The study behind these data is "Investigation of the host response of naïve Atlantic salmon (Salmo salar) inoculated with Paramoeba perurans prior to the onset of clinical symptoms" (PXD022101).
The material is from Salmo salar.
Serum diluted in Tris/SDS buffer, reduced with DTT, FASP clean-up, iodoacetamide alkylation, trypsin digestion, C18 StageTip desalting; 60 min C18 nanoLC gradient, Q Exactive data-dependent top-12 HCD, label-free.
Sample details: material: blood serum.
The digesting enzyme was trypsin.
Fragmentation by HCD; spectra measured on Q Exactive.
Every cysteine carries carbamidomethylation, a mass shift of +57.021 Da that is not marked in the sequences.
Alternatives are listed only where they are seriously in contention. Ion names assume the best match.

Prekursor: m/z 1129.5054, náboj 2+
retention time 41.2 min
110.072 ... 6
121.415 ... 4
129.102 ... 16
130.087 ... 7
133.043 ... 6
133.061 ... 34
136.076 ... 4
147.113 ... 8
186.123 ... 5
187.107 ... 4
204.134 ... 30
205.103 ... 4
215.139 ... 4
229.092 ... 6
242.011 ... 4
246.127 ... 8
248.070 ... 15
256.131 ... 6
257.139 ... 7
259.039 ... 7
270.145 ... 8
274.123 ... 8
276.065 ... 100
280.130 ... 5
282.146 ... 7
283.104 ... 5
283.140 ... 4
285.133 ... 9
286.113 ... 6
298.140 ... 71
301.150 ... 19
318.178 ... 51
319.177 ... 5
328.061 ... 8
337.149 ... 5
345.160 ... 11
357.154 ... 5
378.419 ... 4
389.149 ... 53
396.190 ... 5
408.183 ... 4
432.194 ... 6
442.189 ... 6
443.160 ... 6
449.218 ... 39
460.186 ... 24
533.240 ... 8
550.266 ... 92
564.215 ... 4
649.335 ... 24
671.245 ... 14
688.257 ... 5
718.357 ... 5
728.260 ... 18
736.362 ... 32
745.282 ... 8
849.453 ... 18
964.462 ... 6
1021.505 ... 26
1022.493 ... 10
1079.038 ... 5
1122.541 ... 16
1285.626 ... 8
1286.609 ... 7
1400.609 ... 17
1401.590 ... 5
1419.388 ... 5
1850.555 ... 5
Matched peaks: y1+ +K at 147.113 | y2+ +G at 204.134 | y3+ +N at 318.178 | y4+ +M at 449.218 | y5+ +T at 550.266 | y6+ +V at 649.335 | y7+ +S at 736.362 | y8+ +L at 849.453 | y10+ +GD at 1021.505 | y11+ +T at 1122.541 | y12+ +Y at 1285.626 | b2+ +DC at 276.065 | b3+ +L at 389.149 | b4+ +A at 460.186 | y1-H2O+ at 129.102 | y1-NH3+ at 130.087 | y2-H2O+ at 186.123 | y2-NH3+ at 187.107 | y3-NH3+ at 301.150 | y4-NH3+ at 432.194 | y5-NH3+ at 533.240 | y7-H2O+ at 718.357 | b6-NH3+ at 671.245 | b7-NH3+ at 728.260 | a2+ at 248.070 | NN internal at 229.092 | CL-CO internal at 246.127 | CL internal at 274.123 | NNG internal at 286.113 | CLA internal at 345.160 | ANNG internal at 357.154 | Imm-C(cam) at 133.043 | Imm-Y at 136.076
Peptide: DCLANNGLDYTGDLSVTMNGK
Probability: 99%
Monoisotopic mass: 2256.9991 Da; Cleavages seen: 14 of 20; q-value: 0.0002; From protein: Prothrombin (LOC106561958, A0A1S3KUC3); Position in protein: 214-234; Order not shown by the fragments: D1-C2, N5-D9, G12-D13